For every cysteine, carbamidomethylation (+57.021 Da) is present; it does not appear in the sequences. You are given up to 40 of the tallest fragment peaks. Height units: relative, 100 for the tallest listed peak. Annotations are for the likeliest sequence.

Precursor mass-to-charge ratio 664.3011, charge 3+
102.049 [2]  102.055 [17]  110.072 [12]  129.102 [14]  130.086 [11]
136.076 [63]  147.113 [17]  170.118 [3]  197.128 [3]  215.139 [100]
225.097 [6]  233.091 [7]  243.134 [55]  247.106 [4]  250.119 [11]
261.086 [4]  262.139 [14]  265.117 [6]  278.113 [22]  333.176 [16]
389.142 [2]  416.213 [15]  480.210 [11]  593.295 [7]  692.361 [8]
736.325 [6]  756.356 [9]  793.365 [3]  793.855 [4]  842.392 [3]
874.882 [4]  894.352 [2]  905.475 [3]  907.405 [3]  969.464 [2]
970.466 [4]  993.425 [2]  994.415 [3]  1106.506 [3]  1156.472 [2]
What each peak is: Imm-E 102.055, Imm-H 110.072, y1-H2O 129.102, y1-NH3 130.086, Imm-Y 136.076, y1 147.113, a2 215.139, internal SH 225.097, b2 243.134, internal YN-CO 250.119, y2 262.139, internal YN 278.113, y3 333.176, y4-CH4SO 416.213, y4 480.210, y5 593.295, y6-CH4SO 692.361, y12++ 736.325, y6 756.356, y14++ 874.882, y8-CH4SO 905.475, y8 969.464
First choice: LEYNYN[+0.9840]SHNVYIM[+15.9949]ADK, 0.60; LEYNYNSHN[+0.9840]VYIM[+15.9949]ADK, 0.30; LEYN[+0.9840]YNSHNVYIM[+15.9949]ADK, 0.05
From protein: Green fluorescent protein (GFP, P42212)
Protein's organism: Aequorea victoria
Precursor neutral mass: 1989.881 Da

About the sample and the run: The analysed material came from Homo sapiens. Sample details: strain: HEK293T; material: cell lysate; genotype: transient expression of GFP; treatment: GFP bait (control); medium: DMEM with 10% fetal bovine serum; extract: GFP-Trap pulldown. Digestion of the proteins employed trypsin. MS2 spectra: HCD, acquired on Orbitrap Fusion Lumos.